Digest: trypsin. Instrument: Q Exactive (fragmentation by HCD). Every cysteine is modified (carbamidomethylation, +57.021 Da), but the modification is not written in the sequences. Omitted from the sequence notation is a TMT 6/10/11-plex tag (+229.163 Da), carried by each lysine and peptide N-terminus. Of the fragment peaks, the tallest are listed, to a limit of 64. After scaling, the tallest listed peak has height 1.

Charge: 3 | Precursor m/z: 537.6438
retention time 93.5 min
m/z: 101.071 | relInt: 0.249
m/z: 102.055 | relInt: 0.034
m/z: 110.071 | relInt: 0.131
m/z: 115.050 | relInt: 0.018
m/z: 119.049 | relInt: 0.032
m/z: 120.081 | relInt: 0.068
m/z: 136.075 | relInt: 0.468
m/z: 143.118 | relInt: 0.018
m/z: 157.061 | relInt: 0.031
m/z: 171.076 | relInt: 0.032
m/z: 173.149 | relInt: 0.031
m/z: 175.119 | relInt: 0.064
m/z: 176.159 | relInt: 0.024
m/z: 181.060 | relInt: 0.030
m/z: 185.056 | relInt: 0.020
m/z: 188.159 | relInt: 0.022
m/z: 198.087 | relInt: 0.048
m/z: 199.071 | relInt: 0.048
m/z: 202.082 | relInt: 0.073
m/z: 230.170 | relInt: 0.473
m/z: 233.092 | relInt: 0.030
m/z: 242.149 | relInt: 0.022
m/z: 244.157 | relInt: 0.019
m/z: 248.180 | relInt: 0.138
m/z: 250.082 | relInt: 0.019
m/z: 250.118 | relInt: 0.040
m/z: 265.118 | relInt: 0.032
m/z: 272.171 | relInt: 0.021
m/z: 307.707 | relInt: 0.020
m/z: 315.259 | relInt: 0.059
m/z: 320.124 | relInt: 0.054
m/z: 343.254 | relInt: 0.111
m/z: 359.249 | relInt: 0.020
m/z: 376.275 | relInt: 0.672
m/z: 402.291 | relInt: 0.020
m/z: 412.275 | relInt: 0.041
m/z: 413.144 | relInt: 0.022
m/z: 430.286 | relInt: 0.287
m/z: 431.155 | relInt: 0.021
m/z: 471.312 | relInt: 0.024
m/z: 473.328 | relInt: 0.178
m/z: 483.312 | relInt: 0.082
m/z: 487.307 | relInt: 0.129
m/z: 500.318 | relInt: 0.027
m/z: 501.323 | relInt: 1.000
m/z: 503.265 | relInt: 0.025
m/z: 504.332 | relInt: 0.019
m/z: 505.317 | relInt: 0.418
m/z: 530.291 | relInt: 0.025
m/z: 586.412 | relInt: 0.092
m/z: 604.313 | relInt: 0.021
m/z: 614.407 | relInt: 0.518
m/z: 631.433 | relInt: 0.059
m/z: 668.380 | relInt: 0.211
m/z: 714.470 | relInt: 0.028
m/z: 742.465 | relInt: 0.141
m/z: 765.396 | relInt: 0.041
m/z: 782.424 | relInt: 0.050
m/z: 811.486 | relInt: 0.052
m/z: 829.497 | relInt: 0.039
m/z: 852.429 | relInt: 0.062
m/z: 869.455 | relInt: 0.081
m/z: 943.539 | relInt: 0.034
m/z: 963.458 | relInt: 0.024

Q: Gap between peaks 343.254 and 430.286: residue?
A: Difference 87.032, in line with serine (S) (residue mass 87.032).

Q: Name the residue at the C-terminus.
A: Residue: lysine (K).

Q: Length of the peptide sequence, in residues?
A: Residue count: 10.

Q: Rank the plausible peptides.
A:
1. LSALQSNYEK | 0.99

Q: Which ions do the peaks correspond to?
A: y1 (376.275), y2 (505.317), y3 (668.380), y4 (782.424), y5 (869.455), b1 (343.254), b2 (430.286), b3 (501.323), b4 (614.407), b5 (742.465), b6 (829.497), b7 (943.539), y1-17 (359.249), y2-18 (487.307), y2-18^2 (244.157), y4-17 (765.396), y5-17 (852.429), b2-18 (412.275), b3-18 (483.312), b6-18 (811.486), a1 (315.259), a2 (402.291), a3 (473.328), a4 (586.412), a5 (714.470), int(SN) (202.082), int(LQ) (242.149), imm(Q) (101.071), imm(E) (102.055), imm(Y) (136.075), tag ion (230.170)

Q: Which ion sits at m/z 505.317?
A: Ion: y2. m/z: 505.317. Corresponds to the last 2 residues (EK), charge 1+.